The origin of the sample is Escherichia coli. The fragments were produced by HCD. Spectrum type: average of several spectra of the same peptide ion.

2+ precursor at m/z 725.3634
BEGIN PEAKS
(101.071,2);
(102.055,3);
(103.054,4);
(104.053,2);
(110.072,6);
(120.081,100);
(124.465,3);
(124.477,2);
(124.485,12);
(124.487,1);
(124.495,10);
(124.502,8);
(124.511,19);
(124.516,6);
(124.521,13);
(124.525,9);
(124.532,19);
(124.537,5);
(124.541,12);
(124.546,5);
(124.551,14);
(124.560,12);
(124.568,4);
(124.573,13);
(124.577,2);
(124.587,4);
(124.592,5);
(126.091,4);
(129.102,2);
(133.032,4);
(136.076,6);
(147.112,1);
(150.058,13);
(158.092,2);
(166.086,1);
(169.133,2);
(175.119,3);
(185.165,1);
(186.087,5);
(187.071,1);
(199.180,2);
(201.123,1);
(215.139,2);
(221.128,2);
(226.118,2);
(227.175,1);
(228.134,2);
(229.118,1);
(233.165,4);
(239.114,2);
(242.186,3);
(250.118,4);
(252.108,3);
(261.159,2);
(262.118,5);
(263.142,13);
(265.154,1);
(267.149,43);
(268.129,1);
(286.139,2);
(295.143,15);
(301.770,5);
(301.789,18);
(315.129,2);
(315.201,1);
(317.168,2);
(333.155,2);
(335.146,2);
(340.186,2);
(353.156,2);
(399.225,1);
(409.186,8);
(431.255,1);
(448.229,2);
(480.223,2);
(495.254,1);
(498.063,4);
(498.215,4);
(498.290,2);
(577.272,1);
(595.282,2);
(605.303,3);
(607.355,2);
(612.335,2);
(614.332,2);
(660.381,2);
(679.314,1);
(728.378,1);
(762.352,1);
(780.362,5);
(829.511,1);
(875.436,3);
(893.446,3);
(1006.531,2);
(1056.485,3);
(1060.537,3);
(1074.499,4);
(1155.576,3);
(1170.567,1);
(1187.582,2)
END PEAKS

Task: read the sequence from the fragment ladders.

Precursor (2+) at m/z 725.3634: neutral mass 1448.712 Da.

Stepping through the y ions from the C-terminus, beginning from water plus a proton (19.018):
y1 150.058: +131.040 = M
y2 263.142: +113.084 = L/I
y? 614.332: +351.190 = a stretch of undetermined residues
y? 728.378: +114.046 = N
y? 1155.576: +427.198 = a stretch of undetermined residues
Intact peptide (MH+) less the final y ion: 294.14 = maybe F + F

Starting from a proton (1.007), the b series reads from the N-terminus:
b2 295.143: +294.136 = maybe F + F
b3 409.186: +114.043 = N
b4 480.223: +71.037 = A
b? 1074.499: +594.276 = a stretch of undetermined residues
b? 1187.582: +113.083 = L/I
Last b ion to whole peptide (MH+, less water): 244.13 = a mass that would fit F + P, or L/I + M

Across the two ladders, b 480.223 to the complement of y 728.378: 242.13 = a mass that would fit E + L/I, or K + N
Across the two ladders, b 1074.499 to the complement of y 614.332: 238.10 = a mass that would fit H + T

Sequence with mass gaps: <294.136>NA<242.13>N<238.10>LLM. L is written for L/I.

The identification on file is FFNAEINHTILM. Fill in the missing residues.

The gap of 294.136 is FF, calculated 294.137.
The gap of 242.13 is EI, calculated 242.127.
The gap of 238.10 is HT, calculated 238.107.
Whole peptide: calculated 1448.712 Da, measured 1448.712.

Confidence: 0.99
Annotated peaks:
- 102.055: imm E
- 104.053: imm M
- 110.072: imm H
- 120.081: imm F
- 150.058: y1
- 263.142: y2
- 267.149: a2
- 295.143: b2
- 315.129: int(NAE)
- 333.155: int(FNA)
- 335.146: int(NHT-H2O)
- 353.156: int(NHT)
- 409.186: b3
- 480.223: b4
- 614.332: y5
- 728.378: y6
- 1056.485: b9-H2O
- 1074.499: b9
- 1155.576: y10
- 1187.582: b10